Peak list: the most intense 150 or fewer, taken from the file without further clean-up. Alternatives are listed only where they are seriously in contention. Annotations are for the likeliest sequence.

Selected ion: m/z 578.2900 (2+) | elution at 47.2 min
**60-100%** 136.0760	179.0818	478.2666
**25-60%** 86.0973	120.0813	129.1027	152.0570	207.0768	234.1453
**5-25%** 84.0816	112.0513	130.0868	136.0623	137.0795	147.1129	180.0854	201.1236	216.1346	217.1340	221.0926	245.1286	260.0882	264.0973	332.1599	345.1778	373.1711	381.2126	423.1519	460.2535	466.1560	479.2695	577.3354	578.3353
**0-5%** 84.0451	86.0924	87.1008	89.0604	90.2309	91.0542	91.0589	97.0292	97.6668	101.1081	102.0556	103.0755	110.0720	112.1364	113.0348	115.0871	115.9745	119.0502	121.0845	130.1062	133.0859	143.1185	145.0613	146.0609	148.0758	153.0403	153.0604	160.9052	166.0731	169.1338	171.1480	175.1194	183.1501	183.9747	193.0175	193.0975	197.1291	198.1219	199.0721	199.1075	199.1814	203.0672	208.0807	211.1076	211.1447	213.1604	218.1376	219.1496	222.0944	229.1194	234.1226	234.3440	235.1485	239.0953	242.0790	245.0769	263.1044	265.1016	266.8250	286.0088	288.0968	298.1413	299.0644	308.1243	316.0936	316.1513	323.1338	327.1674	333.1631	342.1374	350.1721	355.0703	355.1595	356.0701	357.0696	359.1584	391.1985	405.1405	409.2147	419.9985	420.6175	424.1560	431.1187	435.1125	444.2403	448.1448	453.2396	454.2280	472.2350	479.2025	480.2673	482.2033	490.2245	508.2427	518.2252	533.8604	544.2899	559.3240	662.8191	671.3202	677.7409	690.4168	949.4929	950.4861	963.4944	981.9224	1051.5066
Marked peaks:
mz,ion
84.0816,immonium K-NH3
86.0973,immonium L/I
87.1008,immonium L/I iso1
101.1081,immonium K
120.0813,immonium F
121.0845,immonium F iso1
129.1027,y(1)-H2O+
130.0868,y(1)-NH3+
130.1062,y(1)-H2O+ iso1
136.0760,immonium Y
137.0795,immonium Y iso1
145.0613,int(GS)
147.1129,y(1)+
169.1338,int(VP-CO)
179.0818,a(1)+
180.0854,a(1)+ iso1
197.1291,int(VP)
201.1236,int(DI-CO)
203.0672,int(SD)
207.0768,b(1)+
208.0807,b(1)+ iso1
213.1604,int(IV)
216.1346,y(2)-H2O+
217.1340,int(PF-CO)
218.1376,int(PF-CO) iso1
229.1194,int(DI)
234.1453,y(2)+
235.1485,y(2)+ iso1
242.0790,int(GSD-H2O)
245.1286,int(PF)
260.0882,int(GSD)
264.0973,b(2)+
265.1016,b(2)+ iso1
298.1413,int(SDI-H2O)
316.1513,int(SDI)
323.1338,a(3)+
332.1599,int(PFS)
333.1631,int(PFS) iso1
373.1711,int(GSDI)
381.2126,y(3)+
448.1448,b(4)-H2O+
460.2535,y(4)-H2O+
466.1560,b(4)+
478.2666,y(4)+
479.2695,y(4)+ iso1
559.3240,y(5)-H2O+
690.4168,y(6)+
949.4929,y(9)+
Best hit: (carb)-YGSDIVPFSK - 0.99
Elemental formula: C53H78N12O17; Calculated monoisotopic mass: 1154.5608 Da; Share of listed intensity explained: 70%; Bond coverage: 7 of 9; Protein match: X-ray repair cross-complementing protein 5 (XRCC5, P13010); Organism: Homo sapiens; Observed mass: 1154.565 Da; Residues whose order the peaks leave open: S3-D4, I5-V6

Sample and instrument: The biological source of the sample is Homo sapiens. Recorded for this sample: material: lung tissue; clinical group: lung squamous cell carcinoma tumor; method: label-free LC-MS/MS, Q Exactive, basic reversed-phase fractionation; fraction: bRPLC fraction 05. Digestion was done with trypsin. Fragmentation was done with HCD.